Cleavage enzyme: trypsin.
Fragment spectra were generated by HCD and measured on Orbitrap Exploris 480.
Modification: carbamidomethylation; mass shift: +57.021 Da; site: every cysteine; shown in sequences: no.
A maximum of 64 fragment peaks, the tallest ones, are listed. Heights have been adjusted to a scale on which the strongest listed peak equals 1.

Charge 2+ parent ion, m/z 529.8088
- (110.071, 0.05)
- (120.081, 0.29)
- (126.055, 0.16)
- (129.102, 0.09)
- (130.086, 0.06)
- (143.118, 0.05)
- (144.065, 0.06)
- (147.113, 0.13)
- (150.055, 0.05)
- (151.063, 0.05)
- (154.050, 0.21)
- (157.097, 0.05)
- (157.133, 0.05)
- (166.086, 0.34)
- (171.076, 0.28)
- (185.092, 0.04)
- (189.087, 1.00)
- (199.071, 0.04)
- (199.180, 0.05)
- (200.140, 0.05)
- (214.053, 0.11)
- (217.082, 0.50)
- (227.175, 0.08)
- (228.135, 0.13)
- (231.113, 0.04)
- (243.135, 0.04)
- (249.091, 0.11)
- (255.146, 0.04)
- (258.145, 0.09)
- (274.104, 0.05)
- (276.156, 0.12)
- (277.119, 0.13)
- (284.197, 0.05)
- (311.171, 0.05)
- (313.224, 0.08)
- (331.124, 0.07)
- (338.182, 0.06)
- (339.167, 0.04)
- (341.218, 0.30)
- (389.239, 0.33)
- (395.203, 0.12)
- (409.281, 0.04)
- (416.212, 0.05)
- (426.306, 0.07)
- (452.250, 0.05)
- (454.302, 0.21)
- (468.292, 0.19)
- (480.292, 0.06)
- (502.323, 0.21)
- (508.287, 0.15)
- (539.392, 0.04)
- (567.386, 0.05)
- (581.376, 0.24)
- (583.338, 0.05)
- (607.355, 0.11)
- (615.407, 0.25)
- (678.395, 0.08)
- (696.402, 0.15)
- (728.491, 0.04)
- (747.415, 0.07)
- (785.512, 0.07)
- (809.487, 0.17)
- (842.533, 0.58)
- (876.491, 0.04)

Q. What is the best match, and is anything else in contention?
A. SEGGILILEK [99%]

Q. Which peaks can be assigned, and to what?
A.
- a2, 189.087
- y8, 842.533
- b2, 217.082
- y3, 389.239
- GGIL internal, 341.218
- y5, 615.407
- y4, 502.323
- y1, 147.113
- GGI internal, 228.135
- y2, 276.156
- y2-18, 258.145
- y1-18, 129.102
- IL internal, 227.175
- y7, 785.512
- b4, 331.124
- y1-17, 130.086
- b3, 274.104
- IL-28 internal, 199.180
- GIL internal, 284.197
- b2-18, 199.071
- y6, 728.491
- LE internal, 243.135
Looks chimeric with: TM[+15.9949]IDLPVPR/2 at m/z 529.29, with b2 249.091, y4 468.292, y5 581.376, y6 696.402, y7 809.487